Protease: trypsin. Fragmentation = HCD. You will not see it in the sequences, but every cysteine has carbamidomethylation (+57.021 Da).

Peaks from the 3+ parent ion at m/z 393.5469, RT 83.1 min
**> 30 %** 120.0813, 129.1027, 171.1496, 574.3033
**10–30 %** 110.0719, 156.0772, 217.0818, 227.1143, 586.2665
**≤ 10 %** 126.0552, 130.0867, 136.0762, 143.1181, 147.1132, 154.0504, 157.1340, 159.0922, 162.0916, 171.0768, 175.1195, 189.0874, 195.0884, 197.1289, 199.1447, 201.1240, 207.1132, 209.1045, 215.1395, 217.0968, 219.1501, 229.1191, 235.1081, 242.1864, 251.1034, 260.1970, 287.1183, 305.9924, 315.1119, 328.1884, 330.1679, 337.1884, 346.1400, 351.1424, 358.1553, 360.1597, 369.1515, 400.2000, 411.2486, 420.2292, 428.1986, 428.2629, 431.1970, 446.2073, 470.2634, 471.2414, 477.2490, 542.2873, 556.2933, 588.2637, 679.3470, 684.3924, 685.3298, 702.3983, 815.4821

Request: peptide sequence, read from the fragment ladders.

The neutral mass of the precursor (m/z 393.5469, 3+) is 1177.619 Da.

y ladder, starting at 19.018 for water plus a proton, read from the C-terminus:
y1 147.1132: +128.0954 = K
y2 260.1970: +113.0838 = L/I
y3 420.2292: +160.0322 = C(+57.02)
y4 477.2490: +57.0198 = G
y5 574.3033: +97.0543 = P
y6 702.3983: +128.0950 = K
y7 815.4821: +113.0838 = L/I
Last y ion to whole peptide (MH+): 363.14 = residues not identified by this step

From these steps alone: [363.14]LKPGCLK. Each L may be isoleucine.

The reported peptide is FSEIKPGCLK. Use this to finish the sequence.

- FSE: calculated 363.143, observed 363.14
Calculated mass 1177.617 Da; observed 1177.619 Da.

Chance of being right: 99%
Fragment annotation: 120.0813 [imm(F)]; 129.1027 [y_1-H2O]; 574.3033 [y_5]; 217.0818 [int SE]; 207.1132 [a_2]; 702.3983 [y_6]; 315.1119 [int PGC]; 147.1132 [y_1]; 189.0874 [int SE-CO]; 130.0867 [y_1-NH3]; 428.1986 [int PGCL]; 242.1864 [y_2-H2O]; 477.2490 [y_4]; 815.4821 [y_7]; 235.1081 [b_2]; 346.1400 [b_3-H2O]; 260.1970 [y_2]; 420.2292 [y_3]; 217.0968 [b_2-H2O]; 330.1679 [int SEI]